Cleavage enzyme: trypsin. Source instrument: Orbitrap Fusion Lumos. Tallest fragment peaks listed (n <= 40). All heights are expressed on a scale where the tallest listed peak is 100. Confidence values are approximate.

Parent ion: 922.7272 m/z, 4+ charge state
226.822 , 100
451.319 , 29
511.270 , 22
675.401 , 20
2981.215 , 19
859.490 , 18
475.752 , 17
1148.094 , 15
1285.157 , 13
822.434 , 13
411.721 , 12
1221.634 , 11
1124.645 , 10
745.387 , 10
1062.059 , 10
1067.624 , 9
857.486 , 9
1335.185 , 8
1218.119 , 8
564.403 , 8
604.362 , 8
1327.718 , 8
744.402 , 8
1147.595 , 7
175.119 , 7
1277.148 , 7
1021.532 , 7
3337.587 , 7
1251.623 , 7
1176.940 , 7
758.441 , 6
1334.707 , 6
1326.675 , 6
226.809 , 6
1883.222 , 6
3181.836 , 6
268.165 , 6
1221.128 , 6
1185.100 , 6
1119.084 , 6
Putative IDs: {"[TMTpro]-LGEAM[Oxidation]QAVQFGNPAERNDIAMGPLINAAALER": "90%"}
Elemental formula: C152[13C]7H260N44[15N]2O50S2
Calculated monoisotopic mass: 3686.8833 Da
Precursor error: -1.0 ppm
Bond coverage: 9 of 31
Observed mass: 3686.880 Da
Residues whose order the peaks leave open: L1-E3, Q6-A7, V8-M21, P23-L24, N26-E31
Assigned peaks:
175.119 y1 +R
744.402 y7
857.486 y8 +I
1067.624 y10 +PL
1124.645 y11 +G
604.362 b3 +[TMTpro]-LGE
675.401 b4 +A
822.434 b5 +M[Oxidation]
1021.532 b7 +QA
758.441 b5-CH4SO